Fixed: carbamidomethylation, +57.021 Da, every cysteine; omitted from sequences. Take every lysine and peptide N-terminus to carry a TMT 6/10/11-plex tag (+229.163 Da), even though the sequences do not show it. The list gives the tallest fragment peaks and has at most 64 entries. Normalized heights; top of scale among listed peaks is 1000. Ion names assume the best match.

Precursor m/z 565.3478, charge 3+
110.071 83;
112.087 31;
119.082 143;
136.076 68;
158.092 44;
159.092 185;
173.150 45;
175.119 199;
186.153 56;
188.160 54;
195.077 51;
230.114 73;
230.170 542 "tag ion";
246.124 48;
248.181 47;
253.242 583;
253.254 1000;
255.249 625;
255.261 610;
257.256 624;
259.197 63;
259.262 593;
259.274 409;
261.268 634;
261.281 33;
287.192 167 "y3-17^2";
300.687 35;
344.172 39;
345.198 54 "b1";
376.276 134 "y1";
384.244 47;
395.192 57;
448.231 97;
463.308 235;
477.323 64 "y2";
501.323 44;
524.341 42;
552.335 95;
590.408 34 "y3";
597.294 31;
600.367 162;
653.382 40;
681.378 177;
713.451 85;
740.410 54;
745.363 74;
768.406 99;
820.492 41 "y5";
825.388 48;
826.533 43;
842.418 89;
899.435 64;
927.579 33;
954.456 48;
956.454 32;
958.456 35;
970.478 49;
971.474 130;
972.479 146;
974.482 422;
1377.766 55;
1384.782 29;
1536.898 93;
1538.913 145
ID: DATKTEITK (prob. 0.90)
Mods: only the fixed ones
Calculated monoisotopic mass: 1693.0230 Da
Precursor mass error: -0.9 ppm
Intensity explained: 10%
Backbone bonds with an ion: 5 of 8
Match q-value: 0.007
Source protein: DnaJ homolog subfamily C member 25 (MGAL_10B044950, A0A8B6G0B2)
Species: Mytilus galloprovincialis
Precursor neutral mass: 1693.022 Da
Order not shown by the fragments: A2-K4, T5-E6

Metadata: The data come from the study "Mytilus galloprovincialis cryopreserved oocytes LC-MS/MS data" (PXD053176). Species of origin: Mytilus galloprovincialis. The sample: material: oocytes; multiplexed conditions: seawater control, DMSO 1.5 M, ethylene glycol 1.5 M, each cryoprotectant with flash freezing or monitored slow freezing; fraction: 4. The protease here was trypsin. Instrument = LTQ Orbitrap Elite.